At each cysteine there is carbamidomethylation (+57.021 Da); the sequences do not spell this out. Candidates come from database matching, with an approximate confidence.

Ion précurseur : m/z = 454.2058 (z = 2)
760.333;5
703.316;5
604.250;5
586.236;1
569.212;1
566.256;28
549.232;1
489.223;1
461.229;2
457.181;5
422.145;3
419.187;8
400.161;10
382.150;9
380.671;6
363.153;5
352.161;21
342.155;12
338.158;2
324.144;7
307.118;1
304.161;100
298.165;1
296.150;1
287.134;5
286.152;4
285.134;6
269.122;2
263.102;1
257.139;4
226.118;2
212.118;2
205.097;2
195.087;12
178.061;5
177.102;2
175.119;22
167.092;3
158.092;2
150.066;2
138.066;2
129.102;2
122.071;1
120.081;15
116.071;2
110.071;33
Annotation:
110.071,Imm-H
120.081,Imm-F
158.092,y1-NH3
167.092,int GH-CO
175.119,y1
177.102,a2
195.087,int GH
205.097,b2
257.139,int HF-CO
263.102,int FD
285.134,int HF
286.152,y2-H2O
287.134,y2-NH3
304.161,y2
324.144,b3-H2O
342.155,b3
352.161,y5(2+)
380.671,y6(2+)
400.161,int HFD
419.187,y3
457.181,int GHFD
461.229,a4
489.223,b4
549.232,y4-NH3
566.256,y4
586.236,b5-H2O
604.250,b5
703.316,y5
760.333,y6
Possible identities:
* FGHFDER [firm]
Modifications: none; Theoretical neutral mass: 906.3984 Da; Precursor error: -1.5 ppm; Bond coverage: 6 of 6; Measured neutral mass: 906.397 Da; Residues the ladder does not order: none

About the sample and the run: The sample was prepared from Homo sapiens. Peptides were fragmented with HCD.